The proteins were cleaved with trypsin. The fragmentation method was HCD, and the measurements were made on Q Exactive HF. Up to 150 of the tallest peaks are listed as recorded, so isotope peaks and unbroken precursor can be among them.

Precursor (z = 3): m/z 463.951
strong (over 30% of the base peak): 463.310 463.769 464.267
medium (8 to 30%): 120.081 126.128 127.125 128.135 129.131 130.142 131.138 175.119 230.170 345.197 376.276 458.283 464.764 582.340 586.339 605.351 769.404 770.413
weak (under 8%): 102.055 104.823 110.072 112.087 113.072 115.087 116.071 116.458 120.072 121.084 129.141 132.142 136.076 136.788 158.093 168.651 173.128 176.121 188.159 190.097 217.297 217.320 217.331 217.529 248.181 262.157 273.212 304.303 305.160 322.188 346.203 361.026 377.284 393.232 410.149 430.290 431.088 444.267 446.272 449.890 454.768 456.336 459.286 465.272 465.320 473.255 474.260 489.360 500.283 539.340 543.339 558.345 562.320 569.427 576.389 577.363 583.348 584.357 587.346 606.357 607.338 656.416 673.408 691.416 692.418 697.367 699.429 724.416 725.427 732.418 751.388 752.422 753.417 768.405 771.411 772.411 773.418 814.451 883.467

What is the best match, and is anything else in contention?
(+229.16)-DQIIDSLK(+229.16) (confidence 0.99)

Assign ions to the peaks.
mz,ion
376.276,y1 +K(+229.16)
489.360,y2 +L
576.389,y3 +S
691.416,y4 +D
345.197,b1 +(+229.16)-D
473.255,b2 +Q
586.339,b3 +I
699.429,b4 +I
814.451,b5 +D
673.408,y4-H2O
883.467,b6-H2O
558.345,a3
230.170,intact tag
126.128,tag reporter
127.125,tag reporter
128.135,tag reporter
129.131,tag reporter
129.141,tag reporter
130.142,tag reporter
131.138,tag reporter
132.142,tag reporter isotope
346.203,b1 isotope
474.260,b2 isotope
587.346,b3 isotope
692.418,y4 isotope

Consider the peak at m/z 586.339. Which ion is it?
The peak at m/z 586.339 is b3: the first 3 residues (DQI), charge 1+.